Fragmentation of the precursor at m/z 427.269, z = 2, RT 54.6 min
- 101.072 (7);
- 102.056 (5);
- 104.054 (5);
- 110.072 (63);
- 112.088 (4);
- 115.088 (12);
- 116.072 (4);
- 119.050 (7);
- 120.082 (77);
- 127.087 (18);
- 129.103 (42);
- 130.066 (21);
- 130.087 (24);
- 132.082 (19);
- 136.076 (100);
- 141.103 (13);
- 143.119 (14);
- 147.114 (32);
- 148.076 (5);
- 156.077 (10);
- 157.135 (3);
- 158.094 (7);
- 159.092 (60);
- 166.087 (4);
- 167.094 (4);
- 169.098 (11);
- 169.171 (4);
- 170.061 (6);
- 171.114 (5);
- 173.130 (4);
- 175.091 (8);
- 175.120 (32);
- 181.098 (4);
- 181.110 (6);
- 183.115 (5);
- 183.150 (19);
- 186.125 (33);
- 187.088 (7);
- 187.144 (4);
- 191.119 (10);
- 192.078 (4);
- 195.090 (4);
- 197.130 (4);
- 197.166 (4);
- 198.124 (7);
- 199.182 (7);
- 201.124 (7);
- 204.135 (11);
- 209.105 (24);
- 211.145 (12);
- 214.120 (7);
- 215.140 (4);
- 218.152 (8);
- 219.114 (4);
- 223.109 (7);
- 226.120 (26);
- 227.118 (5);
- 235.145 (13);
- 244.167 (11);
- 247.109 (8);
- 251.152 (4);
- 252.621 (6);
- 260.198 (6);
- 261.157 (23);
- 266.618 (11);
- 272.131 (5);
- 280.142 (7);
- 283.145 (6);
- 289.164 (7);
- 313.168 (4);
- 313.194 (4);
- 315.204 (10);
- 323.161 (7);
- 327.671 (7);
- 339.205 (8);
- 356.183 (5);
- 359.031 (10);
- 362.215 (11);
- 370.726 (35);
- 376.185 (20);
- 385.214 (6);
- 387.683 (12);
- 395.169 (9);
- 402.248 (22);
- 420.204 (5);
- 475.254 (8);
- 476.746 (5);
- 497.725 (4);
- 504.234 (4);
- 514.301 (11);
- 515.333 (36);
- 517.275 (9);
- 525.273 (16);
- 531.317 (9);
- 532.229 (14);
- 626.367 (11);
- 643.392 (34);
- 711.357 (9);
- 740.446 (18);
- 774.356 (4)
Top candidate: IPQLINR
Assignment confidence: secure, 99%
Formula: C38H68N12O10; Explained intensity: 20%; Protein's organism: Candida albicans; Order taken from the database: none
Annotation: 101.072 is immonium Q; 112.088 is immonium R-NH3; 158.094 is y_1-NH3; 175.120 is y_1; 183.150 is a_2; 211.145 is b_2; 289.164 is y_2; 339.205 is b_3; 362.215 is y_6-NH3++; 370.726 is y_6++; 402.248 is y_3; 515.333 is y_4; 626.367 is y_5-NH3; 643.392 is y_5; 740.446 is y_6

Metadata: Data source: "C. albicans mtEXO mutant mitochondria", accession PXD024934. The sample under study is from Candida albicans. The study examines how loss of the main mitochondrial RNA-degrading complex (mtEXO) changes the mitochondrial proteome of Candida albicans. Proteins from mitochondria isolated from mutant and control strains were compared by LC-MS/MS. Enzyme used for proteolysis: trypsin. The instrument in this experiment was LTQ Orbitrap Elite; ions were fragmented by HCD.